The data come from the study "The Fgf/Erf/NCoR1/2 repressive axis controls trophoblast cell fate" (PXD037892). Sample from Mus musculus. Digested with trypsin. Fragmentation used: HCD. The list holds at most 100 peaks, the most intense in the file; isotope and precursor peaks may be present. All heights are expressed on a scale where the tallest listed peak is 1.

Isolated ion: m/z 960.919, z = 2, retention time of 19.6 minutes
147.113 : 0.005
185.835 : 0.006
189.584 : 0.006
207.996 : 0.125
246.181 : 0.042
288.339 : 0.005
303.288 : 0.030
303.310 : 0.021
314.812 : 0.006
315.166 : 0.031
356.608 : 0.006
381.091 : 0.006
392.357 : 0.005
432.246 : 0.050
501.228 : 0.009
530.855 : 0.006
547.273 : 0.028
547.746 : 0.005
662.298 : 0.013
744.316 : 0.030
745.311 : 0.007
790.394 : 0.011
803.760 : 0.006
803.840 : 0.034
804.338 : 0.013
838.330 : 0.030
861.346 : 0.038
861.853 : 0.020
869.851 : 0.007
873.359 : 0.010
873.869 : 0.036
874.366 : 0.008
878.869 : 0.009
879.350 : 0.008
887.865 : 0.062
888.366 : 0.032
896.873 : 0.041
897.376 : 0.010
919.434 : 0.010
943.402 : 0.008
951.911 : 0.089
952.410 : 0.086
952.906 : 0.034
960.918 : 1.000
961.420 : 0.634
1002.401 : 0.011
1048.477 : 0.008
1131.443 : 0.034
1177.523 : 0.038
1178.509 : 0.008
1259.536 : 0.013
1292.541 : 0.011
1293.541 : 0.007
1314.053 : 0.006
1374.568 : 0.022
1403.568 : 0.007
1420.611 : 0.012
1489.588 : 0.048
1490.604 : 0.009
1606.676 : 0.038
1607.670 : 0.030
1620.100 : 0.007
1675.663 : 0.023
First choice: KADGEQDEEEKDDGEVK (secure, 99%)
Calculated mass: 1919.8232 Da; Share of listed intensity explained: 90%; Bond coverage: 14 of 16; Protein's organism: Mus musculus; Residues whose order the peaks leave open: G4-E5, G14-E15
Peak identities: 960.918: prec^2, 961.420: prec^2 iso1, 951.911: prec-H2O^2, 952.410: prec-H2O^2 iso1, 887.865: b16^2, 432.246: y4, 1489.588: b13, 246.181: y2, 896.873: y16^2, 861.346: y15^2, 1177.523: y10, 1606.676: y14, 952.906: prec-H2O^2 iso2, 1131.443: b10, 803.840: y14^2, 888.366: b16^2 iso1, 315.166: b3, 1607.670: y14 iso1, 838.330: b15^2, 744.316: b7, 547.273: y5, 1675.663: b15, 1374.568: b12, 861.853: y15^2 iso1, 804.338: y14^2 iso1, 1259.536: b11, 662.298: y6, 1420.611: y12, 1292.541: y11, 1002.401: b9, 790.394: y7, 897.376: y16^2 iso1, 919.434: y8, 873.359: b8, 501.228: b5, 1490.604: b13 iso1, 878.869: b16-H2O^2, 874.366: b8 iso1, 1048.477: y9, 879.350: b16-NH3^2, 1293.541: y11 iso1, 1403.568: y12-NH3, 147.113: y1